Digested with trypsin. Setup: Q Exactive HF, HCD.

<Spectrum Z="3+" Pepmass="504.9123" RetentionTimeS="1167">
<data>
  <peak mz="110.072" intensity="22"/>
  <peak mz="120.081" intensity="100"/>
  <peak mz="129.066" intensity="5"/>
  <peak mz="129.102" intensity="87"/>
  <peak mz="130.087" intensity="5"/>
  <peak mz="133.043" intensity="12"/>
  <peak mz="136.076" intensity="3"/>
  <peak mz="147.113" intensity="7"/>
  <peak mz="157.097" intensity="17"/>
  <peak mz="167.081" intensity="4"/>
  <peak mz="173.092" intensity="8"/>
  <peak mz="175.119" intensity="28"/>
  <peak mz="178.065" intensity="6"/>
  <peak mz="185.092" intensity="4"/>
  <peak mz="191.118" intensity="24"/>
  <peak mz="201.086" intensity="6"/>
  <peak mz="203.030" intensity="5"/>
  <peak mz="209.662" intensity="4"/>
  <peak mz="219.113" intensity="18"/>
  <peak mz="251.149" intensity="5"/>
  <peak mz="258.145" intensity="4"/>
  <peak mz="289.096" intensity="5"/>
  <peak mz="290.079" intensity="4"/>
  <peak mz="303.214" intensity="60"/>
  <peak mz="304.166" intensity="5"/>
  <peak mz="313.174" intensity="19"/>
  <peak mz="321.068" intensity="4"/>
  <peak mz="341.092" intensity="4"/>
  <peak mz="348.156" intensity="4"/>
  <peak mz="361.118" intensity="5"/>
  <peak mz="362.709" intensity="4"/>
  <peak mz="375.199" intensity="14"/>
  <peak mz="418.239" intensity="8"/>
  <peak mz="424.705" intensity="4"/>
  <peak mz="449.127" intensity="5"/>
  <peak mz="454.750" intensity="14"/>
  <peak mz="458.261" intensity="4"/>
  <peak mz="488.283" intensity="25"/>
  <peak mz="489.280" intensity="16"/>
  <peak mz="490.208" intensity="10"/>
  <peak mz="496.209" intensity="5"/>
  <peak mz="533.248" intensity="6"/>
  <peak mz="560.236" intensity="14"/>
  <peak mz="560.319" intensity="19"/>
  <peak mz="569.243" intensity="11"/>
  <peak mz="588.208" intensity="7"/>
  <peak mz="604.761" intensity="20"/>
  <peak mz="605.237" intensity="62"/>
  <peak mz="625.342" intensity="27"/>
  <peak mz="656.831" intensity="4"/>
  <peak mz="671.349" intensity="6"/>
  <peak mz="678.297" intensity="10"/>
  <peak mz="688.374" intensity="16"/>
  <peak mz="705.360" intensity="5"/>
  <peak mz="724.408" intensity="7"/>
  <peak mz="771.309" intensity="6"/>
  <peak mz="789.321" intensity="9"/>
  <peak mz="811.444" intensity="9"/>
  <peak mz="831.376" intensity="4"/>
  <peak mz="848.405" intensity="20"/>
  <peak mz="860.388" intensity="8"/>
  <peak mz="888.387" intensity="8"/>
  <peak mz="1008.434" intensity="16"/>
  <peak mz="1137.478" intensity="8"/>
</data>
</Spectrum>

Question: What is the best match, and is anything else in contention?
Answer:
* RMSDDPSVHLAER | 99%

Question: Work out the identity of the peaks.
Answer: 110.072 = imm H; 175.119 = y1+; 304.166 = y2+; 313.174 = y5++; 362.709 = y6++; 375.199 = y3+; 454.750 = y8++; 488.283 = y4+; 490.208 = b4+; 588.208 = b5-NH3+; 605.237 = b5+; 625.342 = y5+; 724.408 = y6+; 771.309 = b7-H2O+; 789.321 = b7+; 811.444 = y7+; 860.388 = a8+; 888.387 = b8+

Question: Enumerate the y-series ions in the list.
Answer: y1, y2, y3, y4, y5, y6, y7 and y8.